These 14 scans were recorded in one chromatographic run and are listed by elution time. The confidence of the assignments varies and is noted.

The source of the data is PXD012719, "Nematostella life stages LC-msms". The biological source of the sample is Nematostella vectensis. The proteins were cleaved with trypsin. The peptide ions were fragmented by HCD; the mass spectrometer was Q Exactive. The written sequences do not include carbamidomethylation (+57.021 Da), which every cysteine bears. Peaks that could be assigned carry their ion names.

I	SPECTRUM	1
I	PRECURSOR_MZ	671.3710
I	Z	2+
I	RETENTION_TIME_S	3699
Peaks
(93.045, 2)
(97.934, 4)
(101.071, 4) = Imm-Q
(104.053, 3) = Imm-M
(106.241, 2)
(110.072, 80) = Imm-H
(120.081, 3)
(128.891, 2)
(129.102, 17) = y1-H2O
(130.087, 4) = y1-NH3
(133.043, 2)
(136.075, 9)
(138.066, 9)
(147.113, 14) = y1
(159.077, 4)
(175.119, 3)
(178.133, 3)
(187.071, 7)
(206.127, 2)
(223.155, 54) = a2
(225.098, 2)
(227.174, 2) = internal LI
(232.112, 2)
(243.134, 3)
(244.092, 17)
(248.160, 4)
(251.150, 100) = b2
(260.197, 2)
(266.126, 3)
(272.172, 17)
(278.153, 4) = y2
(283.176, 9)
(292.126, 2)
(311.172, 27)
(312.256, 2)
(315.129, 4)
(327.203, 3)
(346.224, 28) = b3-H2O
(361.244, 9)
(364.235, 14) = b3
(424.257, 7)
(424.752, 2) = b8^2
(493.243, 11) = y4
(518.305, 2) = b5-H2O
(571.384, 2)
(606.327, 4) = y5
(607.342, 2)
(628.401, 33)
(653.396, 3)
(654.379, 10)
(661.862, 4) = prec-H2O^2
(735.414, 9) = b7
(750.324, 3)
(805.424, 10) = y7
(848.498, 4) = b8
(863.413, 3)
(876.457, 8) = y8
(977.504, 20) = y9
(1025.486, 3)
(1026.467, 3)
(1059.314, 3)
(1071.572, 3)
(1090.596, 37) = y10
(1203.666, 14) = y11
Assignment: HLITAAQLSQMK as its M+1 isotope (confidence 99%)
Chemical formula: C58H101N17O17S; Cleavages seen: 9 of 11

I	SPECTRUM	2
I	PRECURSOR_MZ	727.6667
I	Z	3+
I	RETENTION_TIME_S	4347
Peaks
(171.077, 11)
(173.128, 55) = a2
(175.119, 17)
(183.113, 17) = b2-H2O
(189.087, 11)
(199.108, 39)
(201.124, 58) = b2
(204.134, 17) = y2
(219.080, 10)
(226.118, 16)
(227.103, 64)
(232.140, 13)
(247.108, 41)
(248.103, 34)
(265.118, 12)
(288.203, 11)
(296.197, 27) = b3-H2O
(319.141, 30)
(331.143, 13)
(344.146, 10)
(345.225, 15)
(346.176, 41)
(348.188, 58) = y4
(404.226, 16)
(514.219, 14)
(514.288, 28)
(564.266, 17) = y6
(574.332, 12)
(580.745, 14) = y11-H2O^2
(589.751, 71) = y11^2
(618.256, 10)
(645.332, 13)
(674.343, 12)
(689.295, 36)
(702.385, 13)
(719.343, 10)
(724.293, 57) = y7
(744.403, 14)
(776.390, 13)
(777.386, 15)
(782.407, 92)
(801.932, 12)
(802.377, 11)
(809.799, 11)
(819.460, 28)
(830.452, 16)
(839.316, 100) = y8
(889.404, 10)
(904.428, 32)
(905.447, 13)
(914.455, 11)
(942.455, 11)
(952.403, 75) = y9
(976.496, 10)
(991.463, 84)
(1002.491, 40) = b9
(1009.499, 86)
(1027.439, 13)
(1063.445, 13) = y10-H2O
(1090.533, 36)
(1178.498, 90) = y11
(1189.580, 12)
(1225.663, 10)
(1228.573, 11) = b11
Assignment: LSIANKDMEPELDCTDGSGK as its M+1 isotope (confidence 90%)
Chemical formula: C88H146N24O36S2; Cleavages seen: 8 of 19; Protein match: Exosome complex component RRP40 (NEMVEDRAFT_v1g120763, A7SJP6); Organism: Nematostella vectensis

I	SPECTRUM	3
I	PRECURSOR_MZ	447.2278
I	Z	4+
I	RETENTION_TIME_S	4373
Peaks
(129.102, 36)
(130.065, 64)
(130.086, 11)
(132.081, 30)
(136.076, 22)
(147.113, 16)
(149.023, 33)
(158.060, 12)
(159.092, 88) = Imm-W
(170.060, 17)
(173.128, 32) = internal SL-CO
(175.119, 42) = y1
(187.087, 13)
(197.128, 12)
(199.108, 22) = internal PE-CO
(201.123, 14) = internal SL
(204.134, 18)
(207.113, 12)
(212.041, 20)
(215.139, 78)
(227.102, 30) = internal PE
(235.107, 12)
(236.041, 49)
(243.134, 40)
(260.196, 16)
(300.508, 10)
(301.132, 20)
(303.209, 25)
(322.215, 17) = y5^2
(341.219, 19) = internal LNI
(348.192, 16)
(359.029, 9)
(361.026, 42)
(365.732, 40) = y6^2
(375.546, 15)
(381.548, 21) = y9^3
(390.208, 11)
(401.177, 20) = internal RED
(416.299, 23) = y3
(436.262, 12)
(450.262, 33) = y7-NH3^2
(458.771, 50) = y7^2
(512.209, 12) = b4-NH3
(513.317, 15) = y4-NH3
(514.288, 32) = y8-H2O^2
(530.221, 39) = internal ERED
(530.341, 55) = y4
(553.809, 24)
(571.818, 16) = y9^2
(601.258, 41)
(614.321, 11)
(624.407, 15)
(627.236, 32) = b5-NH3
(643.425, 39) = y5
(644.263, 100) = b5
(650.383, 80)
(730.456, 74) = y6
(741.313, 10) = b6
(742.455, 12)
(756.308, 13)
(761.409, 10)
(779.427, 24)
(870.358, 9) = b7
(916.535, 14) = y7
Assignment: [Carbamyl]-AEREDPEWSLNIKR (confidence 75%)

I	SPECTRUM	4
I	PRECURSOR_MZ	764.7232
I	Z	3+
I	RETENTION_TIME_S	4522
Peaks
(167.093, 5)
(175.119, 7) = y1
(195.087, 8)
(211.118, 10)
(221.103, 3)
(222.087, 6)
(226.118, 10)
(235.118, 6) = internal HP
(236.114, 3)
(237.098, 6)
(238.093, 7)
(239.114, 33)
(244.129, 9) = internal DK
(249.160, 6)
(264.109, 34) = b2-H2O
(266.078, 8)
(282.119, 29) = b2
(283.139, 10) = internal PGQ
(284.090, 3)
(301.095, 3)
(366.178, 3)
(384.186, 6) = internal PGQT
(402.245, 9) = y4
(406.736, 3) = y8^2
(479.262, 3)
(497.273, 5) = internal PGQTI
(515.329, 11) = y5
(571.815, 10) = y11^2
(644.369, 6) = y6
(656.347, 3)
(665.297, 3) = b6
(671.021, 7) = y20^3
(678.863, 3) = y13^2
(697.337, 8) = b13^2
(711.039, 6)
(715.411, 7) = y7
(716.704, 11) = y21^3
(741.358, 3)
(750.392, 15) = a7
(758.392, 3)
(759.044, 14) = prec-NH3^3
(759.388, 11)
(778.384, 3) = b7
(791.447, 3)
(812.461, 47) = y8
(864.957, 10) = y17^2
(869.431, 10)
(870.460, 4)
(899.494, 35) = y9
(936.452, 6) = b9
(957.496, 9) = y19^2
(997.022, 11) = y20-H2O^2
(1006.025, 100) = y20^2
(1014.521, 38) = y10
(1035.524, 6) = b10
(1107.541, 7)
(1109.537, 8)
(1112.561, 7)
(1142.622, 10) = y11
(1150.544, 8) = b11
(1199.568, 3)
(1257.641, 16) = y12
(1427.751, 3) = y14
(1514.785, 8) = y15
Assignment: [Carbamyl]-THPGQTISAVDKDSPAEIGGLR (confidence 85%)
Chemical formula: C96H158N30O35; Precursor error: -1.2 ppm; Cleavages seen: 18 of 21; Protein match: PDZ domain-containing protein (NEMVEDRAFT_v1g29735, A7S1S4); Organism: Nematostella vectensis

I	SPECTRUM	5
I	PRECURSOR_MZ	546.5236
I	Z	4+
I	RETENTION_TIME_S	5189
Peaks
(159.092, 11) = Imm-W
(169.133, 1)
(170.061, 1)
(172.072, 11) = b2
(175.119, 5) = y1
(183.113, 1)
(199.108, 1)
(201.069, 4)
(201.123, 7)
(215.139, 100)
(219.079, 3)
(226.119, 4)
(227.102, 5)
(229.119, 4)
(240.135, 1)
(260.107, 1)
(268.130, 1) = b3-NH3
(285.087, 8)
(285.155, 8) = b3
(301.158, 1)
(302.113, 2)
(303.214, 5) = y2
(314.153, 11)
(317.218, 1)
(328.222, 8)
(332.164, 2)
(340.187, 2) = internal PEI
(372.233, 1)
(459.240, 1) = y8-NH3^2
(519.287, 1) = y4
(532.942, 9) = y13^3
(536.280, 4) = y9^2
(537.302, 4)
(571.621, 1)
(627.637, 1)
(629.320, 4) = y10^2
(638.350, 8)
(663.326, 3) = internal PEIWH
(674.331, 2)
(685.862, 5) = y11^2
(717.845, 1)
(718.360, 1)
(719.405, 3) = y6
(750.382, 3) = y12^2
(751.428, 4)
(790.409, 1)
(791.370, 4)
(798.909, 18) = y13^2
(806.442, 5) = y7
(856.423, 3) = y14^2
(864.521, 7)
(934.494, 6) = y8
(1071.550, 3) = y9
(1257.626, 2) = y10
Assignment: NGIWDPEIWHQSSLSEKR as its M+1 isotope (confidence 99%)
Chemical formula: C97H144N28O30; Cleavages seen: 14 of 17

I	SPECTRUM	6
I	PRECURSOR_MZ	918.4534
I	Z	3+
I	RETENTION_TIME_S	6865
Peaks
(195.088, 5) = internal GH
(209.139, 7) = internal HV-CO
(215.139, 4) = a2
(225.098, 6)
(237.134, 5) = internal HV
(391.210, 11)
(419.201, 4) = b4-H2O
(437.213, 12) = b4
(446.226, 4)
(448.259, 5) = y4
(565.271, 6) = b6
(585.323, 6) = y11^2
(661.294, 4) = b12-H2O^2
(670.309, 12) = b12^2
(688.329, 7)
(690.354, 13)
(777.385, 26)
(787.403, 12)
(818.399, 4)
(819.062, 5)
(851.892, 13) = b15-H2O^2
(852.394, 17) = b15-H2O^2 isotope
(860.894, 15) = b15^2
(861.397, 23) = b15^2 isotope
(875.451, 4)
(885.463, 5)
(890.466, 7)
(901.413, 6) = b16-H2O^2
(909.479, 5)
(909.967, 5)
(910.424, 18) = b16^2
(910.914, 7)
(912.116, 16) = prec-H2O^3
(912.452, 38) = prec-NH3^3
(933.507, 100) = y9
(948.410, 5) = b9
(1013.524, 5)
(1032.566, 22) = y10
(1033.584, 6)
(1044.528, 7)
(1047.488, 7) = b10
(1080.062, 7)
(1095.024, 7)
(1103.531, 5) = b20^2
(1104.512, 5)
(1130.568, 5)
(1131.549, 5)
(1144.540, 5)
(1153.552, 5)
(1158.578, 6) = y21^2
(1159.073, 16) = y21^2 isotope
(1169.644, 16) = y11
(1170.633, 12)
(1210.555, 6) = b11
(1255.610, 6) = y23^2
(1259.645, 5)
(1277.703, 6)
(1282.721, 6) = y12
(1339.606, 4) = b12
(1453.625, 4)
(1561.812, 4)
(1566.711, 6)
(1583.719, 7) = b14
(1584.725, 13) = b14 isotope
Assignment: ELGHGAYGYVYEMLHVPTSTVMAVK as its M+1 isotope (confidence 99%)
Chemical formula: C125H190N30O36S2; Cleavages seen: 13 of 24; Protein match: mitogen-activated protein kinase kinase (NEMVEDRAFT_v1g237148, A7SDX6); Organism: Nematostella vectensis

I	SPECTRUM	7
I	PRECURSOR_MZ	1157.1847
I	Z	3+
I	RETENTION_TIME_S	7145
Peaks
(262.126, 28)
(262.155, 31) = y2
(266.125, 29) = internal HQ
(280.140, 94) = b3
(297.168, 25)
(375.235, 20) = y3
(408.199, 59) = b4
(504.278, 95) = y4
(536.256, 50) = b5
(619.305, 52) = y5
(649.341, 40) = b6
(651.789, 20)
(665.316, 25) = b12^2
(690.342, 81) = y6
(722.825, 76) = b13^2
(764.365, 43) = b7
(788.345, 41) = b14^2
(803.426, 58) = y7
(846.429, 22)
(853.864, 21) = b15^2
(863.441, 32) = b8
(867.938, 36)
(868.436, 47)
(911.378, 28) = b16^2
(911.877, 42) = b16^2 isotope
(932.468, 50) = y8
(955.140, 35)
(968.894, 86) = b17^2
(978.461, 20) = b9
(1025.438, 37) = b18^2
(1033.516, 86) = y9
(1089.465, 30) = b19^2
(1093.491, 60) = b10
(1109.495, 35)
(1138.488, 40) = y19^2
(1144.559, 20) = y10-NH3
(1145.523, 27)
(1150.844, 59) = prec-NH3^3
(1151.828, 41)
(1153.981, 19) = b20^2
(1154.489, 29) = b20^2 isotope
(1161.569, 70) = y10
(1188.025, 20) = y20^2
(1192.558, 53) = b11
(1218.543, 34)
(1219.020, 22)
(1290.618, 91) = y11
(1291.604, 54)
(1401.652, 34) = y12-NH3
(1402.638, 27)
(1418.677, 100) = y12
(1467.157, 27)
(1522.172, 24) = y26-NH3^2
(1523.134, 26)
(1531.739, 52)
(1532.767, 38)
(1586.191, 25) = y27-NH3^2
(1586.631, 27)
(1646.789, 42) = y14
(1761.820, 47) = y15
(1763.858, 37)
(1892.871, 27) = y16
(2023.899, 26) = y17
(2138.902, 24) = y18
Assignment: AAHQQLDVDDVHDMMDDIQEQTELADEISR as its M+2 isotope (confidence 99%)
Chemical formula: C141H223N41O57S2; Cleavages seen: 26 of 29; Protein match: Charged multivesicular body protein 4b (NEMVEDRAFT_v1g239385, A7RMK0); Organism: Nematostella vectensis

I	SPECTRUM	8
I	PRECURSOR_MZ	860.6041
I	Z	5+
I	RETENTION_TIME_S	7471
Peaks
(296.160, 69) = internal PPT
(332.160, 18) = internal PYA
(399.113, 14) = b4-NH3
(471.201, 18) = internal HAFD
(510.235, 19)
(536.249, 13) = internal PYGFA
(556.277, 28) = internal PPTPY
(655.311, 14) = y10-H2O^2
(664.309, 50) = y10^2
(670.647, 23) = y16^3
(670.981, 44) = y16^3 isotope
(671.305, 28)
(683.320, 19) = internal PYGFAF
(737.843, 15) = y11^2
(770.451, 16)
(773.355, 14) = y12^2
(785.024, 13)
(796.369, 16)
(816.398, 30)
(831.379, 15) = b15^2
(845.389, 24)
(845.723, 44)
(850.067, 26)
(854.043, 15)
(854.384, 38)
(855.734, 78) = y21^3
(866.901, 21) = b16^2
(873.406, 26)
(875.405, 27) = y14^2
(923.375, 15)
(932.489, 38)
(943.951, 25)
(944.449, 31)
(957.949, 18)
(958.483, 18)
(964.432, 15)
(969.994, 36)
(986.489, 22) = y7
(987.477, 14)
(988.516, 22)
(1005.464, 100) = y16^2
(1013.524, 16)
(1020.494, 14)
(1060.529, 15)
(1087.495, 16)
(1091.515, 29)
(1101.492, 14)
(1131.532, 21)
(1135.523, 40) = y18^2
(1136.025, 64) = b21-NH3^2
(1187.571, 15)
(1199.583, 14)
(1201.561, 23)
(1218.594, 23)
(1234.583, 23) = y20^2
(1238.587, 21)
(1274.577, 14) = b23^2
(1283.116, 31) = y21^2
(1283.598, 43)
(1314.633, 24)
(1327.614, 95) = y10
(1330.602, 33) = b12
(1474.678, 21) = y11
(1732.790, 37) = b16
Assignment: GNDEVFVVHAFDPYAAPPTPYPYGFAFPEDWEQHMKK as its M+2 isotope (confidence 90%)
Chemical formula: C204H274N46O56S; Cleavages seen: 11 of 36; Protein match: UspA domain-containing protein (NEMVEDRAFT_v1g240837, A7RUT2); Organism: Nematostella vectensis

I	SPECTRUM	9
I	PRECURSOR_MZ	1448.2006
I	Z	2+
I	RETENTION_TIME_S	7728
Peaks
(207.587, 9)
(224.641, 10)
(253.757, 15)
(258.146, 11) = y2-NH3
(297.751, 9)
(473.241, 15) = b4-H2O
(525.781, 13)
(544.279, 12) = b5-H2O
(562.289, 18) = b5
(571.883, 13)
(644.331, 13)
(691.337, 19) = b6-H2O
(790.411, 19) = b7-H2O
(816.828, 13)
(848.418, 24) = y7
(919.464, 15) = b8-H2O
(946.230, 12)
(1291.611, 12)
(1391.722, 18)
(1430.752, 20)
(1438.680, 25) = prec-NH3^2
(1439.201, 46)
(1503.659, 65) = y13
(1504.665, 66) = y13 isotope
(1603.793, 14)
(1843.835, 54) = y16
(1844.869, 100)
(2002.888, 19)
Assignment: EFTLAFVELPKDPDQAEDAMEELQK as its M+2 isotope (confidence 60%)

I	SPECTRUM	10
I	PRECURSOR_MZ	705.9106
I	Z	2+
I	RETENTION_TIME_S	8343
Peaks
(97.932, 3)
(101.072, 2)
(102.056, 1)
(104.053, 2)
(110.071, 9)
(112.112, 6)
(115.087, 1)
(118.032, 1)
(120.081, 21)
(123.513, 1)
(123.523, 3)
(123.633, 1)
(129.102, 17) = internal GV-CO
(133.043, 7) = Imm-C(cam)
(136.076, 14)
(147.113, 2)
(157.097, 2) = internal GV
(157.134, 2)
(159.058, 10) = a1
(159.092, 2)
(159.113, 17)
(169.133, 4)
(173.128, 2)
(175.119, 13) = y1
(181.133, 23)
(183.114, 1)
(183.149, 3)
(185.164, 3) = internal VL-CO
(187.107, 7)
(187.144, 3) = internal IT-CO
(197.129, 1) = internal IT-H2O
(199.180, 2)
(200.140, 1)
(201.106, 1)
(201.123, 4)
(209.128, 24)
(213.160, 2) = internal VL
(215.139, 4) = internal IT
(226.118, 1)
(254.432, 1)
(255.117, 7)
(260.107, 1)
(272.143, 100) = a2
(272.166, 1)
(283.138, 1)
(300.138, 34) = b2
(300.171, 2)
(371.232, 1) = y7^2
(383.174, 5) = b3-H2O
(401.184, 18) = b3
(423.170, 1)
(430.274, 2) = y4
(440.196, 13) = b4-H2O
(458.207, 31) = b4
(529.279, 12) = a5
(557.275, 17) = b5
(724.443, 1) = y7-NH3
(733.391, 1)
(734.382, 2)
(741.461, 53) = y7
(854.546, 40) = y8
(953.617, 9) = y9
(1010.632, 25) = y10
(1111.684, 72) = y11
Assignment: [Delta:H(2)C(2)]-CITGVLPTLAALR (confidence 90%)
Precursor error: +0.1 ppm; Cleavages seen: 7 of 12; Protein match: Vitellogenin (NEMVEDRAFT_v1g205229, A7S177); Organism: Nematostella vectensis

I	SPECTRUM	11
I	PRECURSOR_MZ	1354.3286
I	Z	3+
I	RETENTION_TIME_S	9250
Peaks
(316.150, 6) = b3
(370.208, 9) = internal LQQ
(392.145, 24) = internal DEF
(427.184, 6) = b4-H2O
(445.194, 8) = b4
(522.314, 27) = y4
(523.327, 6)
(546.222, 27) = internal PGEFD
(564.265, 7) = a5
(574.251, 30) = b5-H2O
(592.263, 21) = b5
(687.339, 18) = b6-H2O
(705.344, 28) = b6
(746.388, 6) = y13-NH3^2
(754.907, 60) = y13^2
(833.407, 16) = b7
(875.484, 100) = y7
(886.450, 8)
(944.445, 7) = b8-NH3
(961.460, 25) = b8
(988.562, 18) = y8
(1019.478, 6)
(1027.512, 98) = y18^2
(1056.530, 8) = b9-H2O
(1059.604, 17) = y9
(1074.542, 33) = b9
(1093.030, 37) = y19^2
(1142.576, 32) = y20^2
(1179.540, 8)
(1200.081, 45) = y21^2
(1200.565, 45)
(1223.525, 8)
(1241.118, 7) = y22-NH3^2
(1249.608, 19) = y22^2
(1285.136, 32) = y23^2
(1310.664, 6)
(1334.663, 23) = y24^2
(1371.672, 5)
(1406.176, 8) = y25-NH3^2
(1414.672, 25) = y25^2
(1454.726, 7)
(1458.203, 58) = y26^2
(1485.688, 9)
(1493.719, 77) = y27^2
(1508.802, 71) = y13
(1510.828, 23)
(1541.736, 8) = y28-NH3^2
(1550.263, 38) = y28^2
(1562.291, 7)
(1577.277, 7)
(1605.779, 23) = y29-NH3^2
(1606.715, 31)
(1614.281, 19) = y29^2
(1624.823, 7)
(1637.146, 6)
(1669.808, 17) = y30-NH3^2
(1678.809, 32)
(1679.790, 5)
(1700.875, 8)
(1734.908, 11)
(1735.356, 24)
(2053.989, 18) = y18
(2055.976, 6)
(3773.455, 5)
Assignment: SLDEFLQQLASCVAVDVMPGEFDPTNHALPQQPLHR as its M+1 isotope (confidence 99%)
Chemical formula: C178H275N49O56S2; Cleavages seen: 21 of 35; Protein match: DNA polymerase delta subunit 2 (NEMVEDRAFT_v1g244660, A7SEA6); Organism: Nematostella vectensis

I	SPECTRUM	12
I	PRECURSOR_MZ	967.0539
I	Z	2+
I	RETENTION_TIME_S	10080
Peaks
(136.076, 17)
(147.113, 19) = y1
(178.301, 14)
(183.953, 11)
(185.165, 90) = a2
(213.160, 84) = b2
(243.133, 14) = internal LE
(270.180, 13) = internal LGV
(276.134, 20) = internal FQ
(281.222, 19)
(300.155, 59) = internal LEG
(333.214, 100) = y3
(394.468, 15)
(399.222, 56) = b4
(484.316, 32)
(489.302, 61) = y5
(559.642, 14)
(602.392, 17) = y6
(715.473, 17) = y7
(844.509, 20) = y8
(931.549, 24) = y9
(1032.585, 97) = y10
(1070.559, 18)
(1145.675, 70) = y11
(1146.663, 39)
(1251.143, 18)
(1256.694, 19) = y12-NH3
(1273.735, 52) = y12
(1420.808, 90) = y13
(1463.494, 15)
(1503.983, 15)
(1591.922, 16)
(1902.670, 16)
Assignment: VLEGLFQLTSEILGVSVK as its M+1 isotope (confidence 99%)
Chemical formula: C89H150N20O27; Cleavages seen: 13 of 17; Protein match: oligopeptidase A (NEMVEDRAFT_v1g114762, A7SDW2); Organism: Nematostella vectensis

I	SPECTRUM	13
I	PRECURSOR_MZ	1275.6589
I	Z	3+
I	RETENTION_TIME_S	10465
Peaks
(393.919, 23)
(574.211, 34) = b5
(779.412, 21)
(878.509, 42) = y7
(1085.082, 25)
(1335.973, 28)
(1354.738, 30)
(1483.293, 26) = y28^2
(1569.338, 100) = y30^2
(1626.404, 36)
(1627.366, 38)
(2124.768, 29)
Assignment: SQDNEIGDGTTGVVVLAGALLEHAEQLLDWGIHPIR as its M+1 isotope (confidence 60%)

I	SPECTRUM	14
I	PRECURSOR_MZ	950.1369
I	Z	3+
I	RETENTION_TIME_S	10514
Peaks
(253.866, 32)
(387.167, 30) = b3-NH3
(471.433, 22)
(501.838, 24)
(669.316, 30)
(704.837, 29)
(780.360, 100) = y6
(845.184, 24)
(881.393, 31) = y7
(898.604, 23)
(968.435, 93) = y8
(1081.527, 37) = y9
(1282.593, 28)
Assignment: QFQFPFDPDTLAFVIISTPEMFEK as its M+1 isotope (confidence 60%)